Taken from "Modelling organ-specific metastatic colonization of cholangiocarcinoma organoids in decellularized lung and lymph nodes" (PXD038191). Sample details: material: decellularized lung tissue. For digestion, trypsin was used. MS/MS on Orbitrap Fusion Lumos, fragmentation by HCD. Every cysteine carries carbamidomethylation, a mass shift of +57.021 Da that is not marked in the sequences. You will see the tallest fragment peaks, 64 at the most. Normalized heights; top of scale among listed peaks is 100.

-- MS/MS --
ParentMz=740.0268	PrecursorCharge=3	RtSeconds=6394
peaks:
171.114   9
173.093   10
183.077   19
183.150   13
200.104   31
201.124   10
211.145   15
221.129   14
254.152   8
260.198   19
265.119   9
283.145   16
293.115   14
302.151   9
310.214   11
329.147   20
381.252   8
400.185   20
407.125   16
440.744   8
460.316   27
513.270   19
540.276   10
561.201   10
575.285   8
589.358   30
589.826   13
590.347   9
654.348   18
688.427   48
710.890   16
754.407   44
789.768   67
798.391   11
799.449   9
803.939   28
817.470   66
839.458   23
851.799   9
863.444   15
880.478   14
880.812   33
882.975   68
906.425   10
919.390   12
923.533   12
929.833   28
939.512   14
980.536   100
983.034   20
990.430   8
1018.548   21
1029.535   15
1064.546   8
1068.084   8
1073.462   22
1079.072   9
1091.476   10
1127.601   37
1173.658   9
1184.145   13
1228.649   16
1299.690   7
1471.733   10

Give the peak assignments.
y2 260.198 | y4 460.316 | y5 589.358 | y6 688.427 | y7 817.470 | y8 980.536 | y9 1127.601 | y10 1228.649 | y11 1299.690 | y13 1471.733 | b2 200.104 | b3 329.147 | b4 400.185 | b5 513.270 | b9 919.390 | b10 990.430 | b11 1091.476 | b2-NH3 183.077 | b11-H2O 1073.462 | int(AT) 173.093 | int(LS) 201.124 | int(YE-CO) 265.119 | int(YE) 293.115 | int(SM[+15.9949]GN[+0.9840]) 407.125

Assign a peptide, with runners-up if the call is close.
AQEALSM[+15.9949]GN[+0.9840]ATFYEVESILK
Match probability: 95%

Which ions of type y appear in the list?
y2, y4, y5, y6, y7, y8, y9, y10, y11 and y13.

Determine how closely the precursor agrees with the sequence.
The error is +3.4 ppm, given a calculated m/z of 740.0243.